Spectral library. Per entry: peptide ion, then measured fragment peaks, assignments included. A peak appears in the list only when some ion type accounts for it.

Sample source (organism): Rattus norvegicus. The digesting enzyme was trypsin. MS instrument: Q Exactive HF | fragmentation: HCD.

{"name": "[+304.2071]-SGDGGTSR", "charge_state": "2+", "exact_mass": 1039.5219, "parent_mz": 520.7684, "peak_mz": [158.093, 175.119, 230.077, 245.125, 262.151, 305.214, 346.172, 392.246, 449.268, 459.231, 460.214, 477.242, 511.762, 564.294, 621.317, 632.264, 649.291, 678.339, 761.374], "int": [15, 40, 3, 10, 11, 3, 3, 3, 4, 5, 3, 100, 2, 13, 3, 3, 3, 8, 2], "ion": ["y1-NH3", "y1", "int(GDG)", "y2-NH3", "y2", "tag ion", "y3-NH3", "b1", "b2", "y5-H2O", "y5-NH3", "y5", "precursor-H2O 2+", "b3", "b4", "y7-NH3", "y7", "b5", "b6-H2O"]}
Probability correct: 99%

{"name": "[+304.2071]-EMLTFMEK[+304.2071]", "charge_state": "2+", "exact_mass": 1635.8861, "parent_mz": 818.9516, "peak_mz": [120.081, 305.215, 406.262, 434.257, 451.320, 537.304, 562.354, 565.298, 580.363, 650.388, 678.382, 711.403, 751.437, 761.419, 779.430, 858.472, 898.505, 908.487, 926.499, 959.519, 1057.541], "int": [37, 64, 28, 100, 98, 17, 7, 79, 22, 15, 45, 21, 7, 28, 31, 17, 11, 17, 22, 15, 10], "ion": ["immonium F", "tag ion", "a1", "b1", "y1", "a2", "y2-H2O", "b2", "y2", "a3", "b3", "y3", "a4", "b4-H2O", "b4", "y4", "a5", "b5-H2O", "b5", "y5", "b6"]}
Probability correct: 99%

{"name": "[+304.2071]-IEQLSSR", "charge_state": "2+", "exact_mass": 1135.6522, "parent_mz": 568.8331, "peak_mz": [158.092, 175.119, 245.124, 262.151, 305.214, 332.156, 349.182, 353.182, 371.192, 390.303, 418.298, 462.266, 547.340, 572.314, 573.297, 590.325, 647.404, 675.399, 701.356, 719.367, 788.485], "int": [41, 100, 15, 15, 43, 11, 12, 9, 12, 25, 66, 9, 34, 11, 6, 38, 7, 35, 5, 12, 7], "ion": ["y1-NH3", "y1", "y2-NH3", "y2", "tag ion", "y3-NH3", "y3", "int(EQL-H2O)", "int(EQL)", "a1", "b1", "y4", "b2", "y5-H2O", "y5-NH3", "y5", "a3", "b3", "y6-H2O", "y6", "b4"]}
Probability correct: 99%

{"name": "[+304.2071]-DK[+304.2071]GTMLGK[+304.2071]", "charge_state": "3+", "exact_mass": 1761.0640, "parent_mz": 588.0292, "peak_mz": [305.214, 420.242, 451.320, 505.811, 508.342, 571.332, 621.426, 671.922, 752.467, 910.536], "int": [94, 75, 76, 28, 100, 22, 45, 19, 28, 35], "ion": ["tag ion", "b1", "y1", "b4 2+", "y2", "b5 2+", "y3", "y7 2+", "y4", "y6"]}
Probability correct: 99%

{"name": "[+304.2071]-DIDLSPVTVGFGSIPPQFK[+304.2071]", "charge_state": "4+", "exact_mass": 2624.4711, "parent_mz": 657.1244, "peak_mz": [120.081, 266.150, 284.160, 305.214, 412.253, 420.241, 451.320, 460.780, 598.388, 648.352, 726.447, 761.437, 823.500, 830.458, 848.469], "int": [100, 10, 17, 26, 19, 9, 84, 25, 40, 30, 18, 15, 36, 17, 29], "ion": ["immonium F", "int(SPV-H2O)", "int(SPV)", "tag ion", "y4 2+", "b1", "y1", "y5 2+", "y2", "b3", "y3", "b4", "y4", "b5-H2O", "b5"]}
Probability correct: 99%